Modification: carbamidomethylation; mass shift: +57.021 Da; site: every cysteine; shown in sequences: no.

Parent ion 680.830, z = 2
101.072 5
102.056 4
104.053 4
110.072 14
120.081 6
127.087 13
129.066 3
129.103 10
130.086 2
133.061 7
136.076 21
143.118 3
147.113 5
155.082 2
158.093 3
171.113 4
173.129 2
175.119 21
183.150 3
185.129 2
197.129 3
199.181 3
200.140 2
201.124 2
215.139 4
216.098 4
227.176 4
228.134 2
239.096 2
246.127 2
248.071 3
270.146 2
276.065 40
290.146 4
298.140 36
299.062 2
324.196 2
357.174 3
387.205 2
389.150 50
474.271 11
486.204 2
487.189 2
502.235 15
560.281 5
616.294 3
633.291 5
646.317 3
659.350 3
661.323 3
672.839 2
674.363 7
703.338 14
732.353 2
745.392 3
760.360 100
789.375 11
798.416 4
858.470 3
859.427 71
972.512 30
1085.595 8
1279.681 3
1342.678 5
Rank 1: DCLLVGGGDVAER (prob. 99%)
Formula: C55H93N17O21S; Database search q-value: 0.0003; Observed mass: 1359.645 Da
Ion assignments: 102.056 -> immonium E, 143.118 -> int(VA-CO), 158.093 -> y1-NH3, 171.113 -> int(VA), 175.119 -> y1, 199.181 -> int(LL-CO), 227.176 -> int(LL), 248.071 -> a2, 276.065 -> b2, 387.205 -> int(CLL), 389.150 -> b3, 474.271 -> y4, 502.235 -> b4, 646.317 -> y6, 703.338 -> y7, 760.360 -> y8, 859.427 -> y9, 972.512 -> y10, 1085.595 -> y11

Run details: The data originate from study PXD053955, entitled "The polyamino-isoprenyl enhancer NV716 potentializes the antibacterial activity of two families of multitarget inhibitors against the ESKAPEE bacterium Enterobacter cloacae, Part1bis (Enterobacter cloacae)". Biological source: Enterobacter cloacae. Experimental condition: strain: ATCC 23355; material: cell lysate; extract: streptavidin enrichment of click-labelled proteins. Protease for the digest: trypsin. Acquired on Q Exactive Plus. The peak lists were processed by MaxQuant, which moves fragments of known charge to their 1+ m/z.